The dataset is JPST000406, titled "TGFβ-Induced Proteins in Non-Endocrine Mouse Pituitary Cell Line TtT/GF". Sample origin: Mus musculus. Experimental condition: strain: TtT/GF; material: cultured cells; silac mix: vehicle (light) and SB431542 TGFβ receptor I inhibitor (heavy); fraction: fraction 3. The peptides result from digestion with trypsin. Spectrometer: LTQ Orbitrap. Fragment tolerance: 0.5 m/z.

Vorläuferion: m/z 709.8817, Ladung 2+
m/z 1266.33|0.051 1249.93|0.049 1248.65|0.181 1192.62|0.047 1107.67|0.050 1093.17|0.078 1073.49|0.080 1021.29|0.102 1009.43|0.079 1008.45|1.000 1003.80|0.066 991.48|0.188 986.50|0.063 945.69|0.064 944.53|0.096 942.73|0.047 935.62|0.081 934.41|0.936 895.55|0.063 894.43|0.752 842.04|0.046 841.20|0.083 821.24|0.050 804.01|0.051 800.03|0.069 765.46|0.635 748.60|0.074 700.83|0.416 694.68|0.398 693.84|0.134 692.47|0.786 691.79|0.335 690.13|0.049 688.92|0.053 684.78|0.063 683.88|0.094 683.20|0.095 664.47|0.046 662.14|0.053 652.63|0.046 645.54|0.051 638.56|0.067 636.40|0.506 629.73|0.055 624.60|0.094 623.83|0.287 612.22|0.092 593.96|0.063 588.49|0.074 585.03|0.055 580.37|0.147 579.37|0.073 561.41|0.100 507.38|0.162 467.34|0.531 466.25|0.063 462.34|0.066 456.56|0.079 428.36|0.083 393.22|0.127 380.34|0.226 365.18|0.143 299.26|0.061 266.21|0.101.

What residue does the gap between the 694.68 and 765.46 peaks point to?
For a gap of 70.78, the match is alanine (A), with residue mass 71.04.

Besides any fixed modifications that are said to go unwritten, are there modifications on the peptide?
Yes, as follows: a heavy SILAC label on K13.

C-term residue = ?
K = lysine.

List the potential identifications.
EPALNEANLSNLK(+6) (very strong)

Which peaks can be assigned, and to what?
266.21  y2
380.34  y3
393.22  b4-H2O
467.34  y4
507.38  b5-H2O
561.41  y10 2+
580.37  y5
636.40  b6-H2O or y12-H2O 2+
645.54  y12 2+
694.68  y6
700.83  precursor-H2O 2+
765.46  y7
821.24  b8-H2O
894.43  y8
895.55  y8 isotope
934.41  b9-H2O
991.48  y9-NH3
1008.45  y9
1009.43  y9 isotope
1192.62  y11
1248.65  b12-H2O

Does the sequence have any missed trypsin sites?
No site was missed.

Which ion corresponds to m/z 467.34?
The ion at m/z 467.34 is y4, corresponding to the last 4 residues (SNLK), charge 1+.